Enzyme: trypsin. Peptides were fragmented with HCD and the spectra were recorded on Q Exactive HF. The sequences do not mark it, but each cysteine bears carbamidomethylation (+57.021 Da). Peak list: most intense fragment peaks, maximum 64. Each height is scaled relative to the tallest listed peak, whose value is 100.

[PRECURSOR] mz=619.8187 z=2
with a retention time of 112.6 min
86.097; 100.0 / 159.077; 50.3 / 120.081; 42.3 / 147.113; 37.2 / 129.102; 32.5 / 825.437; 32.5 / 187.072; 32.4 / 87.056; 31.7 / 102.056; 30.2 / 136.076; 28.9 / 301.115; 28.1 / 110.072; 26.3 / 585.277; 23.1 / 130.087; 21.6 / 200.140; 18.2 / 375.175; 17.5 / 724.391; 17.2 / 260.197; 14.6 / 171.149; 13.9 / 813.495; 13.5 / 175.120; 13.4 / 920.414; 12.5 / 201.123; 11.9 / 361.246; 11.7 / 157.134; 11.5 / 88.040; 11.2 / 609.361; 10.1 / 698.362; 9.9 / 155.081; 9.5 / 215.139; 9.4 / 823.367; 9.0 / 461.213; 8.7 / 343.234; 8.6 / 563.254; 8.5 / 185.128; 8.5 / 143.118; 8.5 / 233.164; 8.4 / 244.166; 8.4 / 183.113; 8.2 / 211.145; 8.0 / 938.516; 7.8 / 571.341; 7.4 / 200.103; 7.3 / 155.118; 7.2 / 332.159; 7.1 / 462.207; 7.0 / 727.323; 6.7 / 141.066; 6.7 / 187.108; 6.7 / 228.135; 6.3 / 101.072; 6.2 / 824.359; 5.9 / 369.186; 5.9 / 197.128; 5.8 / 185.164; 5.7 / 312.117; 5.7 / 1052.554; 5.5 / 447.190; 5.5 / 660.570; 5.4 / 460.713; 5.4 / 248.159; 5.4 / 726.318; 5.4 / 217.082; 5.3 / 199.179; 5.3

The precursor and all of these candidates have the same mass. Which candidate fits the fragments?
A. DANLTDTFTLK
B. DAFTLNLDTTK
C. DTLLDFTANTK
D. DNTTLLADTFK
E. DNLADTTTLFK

A. Looking at matched b and y ions, we get 10 for A, 4 for B, 3 for C, 1 for D and 3 for E.

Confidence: firm
Fragment ions:
86.097,immonium L/I
159.077,a2
120.081,immonium F
147.113,y1
129.102,y1-H2O
825.437,y7
187.072,b2
87.056,immonium N
301.115,b3
130.087,y1-NH3
200.140,int(NL-CO)
724.391,y6
260.197,y2
361.246,y3
88.040,a1
609.361,y5
215.139,int(LT)
343.234,y3-H2O
938.516,y8
228.135,int(NL)
197.128,int(LT-H2O)
1052.554,y9
217.082,int(TD)